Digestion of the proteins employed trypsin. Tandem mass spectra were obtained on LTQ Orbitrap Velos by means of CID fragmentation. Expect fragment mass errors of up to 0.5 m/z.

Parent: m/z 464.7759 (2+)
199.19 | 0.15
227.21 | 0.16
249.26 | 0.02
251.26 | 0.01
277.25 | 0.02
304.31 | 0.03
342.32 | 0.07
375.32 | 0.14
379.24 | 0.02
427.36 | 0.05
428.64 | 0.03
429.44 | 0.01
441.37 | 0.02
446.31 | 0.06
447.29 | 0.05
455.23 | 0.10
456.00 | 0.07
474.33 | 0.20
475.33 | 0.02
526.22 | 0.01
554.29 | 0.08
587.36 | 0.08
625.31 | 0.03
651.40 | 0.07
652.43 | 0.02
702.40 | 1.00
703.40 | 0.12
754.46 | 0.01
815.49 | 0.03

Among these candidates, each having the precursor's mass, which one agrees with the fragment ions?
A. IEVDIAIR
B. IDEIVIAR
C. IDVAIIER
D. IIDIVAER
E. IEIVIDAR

D.

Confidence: near certain
Labelled peaks:
304.31 → y2
375.32 → y3
474.33 → y4
587.36 → y5
702.40 → y6
815.49 → y7
227.21 → b2
342.32 → b3
455.23 → b4
554.29 → b5
625.31 → b6
754.46 → b7
199.19 → a2
427.36 → a4
475.33 → y4 13C
703.40 → y6 13C